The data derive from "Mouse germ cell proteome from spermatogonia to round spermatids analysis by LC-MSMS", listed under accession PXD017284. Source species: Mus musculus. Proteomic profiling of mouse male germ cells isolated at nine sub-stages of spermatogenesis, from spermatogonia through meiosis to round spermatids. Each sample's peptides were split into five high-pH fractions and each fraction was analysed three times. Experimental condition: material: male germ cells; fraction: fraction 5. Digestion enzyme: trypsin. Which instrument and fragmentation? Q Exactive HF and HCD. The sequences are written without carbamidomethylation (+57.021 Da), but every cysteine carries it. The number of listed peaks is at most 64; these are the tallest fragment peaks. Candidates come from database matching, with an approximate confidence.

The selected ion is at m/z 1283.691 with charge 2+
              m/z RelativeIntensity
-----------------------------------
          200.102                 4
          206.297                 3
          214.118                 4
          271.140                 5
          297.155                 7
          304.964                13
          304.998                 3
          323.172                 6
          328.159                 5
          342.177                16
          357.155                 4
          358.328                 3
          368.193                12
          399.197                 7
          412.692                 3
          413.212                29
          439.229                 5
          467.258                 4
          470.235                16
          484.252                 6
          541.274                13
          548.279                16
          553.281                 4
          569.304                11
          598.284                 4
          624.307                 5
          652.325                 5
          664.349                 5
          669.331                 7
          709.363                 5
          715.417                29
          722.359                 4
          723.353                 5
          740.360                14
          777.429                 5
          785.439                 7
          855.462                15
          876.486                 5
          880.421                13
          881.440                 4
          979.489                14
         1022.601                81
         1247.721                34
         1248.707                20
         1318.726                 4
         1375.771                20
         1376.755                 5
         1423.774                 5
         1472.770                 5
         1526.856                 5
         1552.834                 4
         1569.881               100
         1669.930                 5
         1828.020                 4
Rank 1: GAAAAAAGQAGTVPPGAPGAPPLPGMAIVK
Posterior probability: 90%
Modifications: none; Bonds covered: 13 of 29; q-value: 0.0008; Protein: Transcription intermediary factor 1-beta (Trim28, Q62318); Organism: Mus musculus; Observed mass: 2565.367 Da; Stretches of unproven order: G1-A3, G11-V13, G16-A17, P18-A20, P21-L23, P24-K30
Matched peaks:
- 200.102: b3
- 214.118: AAA internal
- 271.140: b4
- 297.155: APGA internal
- 323.172: PPGA internal
- 328.159: AAGQ internal
- 342.177: b5
- 413.212: b6
- 484.252: b7
- 541.274: b8
- 669.331: b9
- 715.417: y7
- 722.359: b10-H2O
- 723.353: b10-NH3
- 740.360: b10
- 785.439: y17²⁺
- 876.486: y19-H2O²⁺
- 880.421: b12-H2O
- 979.489: b13-H2O
- 1022.601: y10
- 1247.721: y13
- 1375.771: y15
- 1552.834: y17-NH3
- 1569.881: y17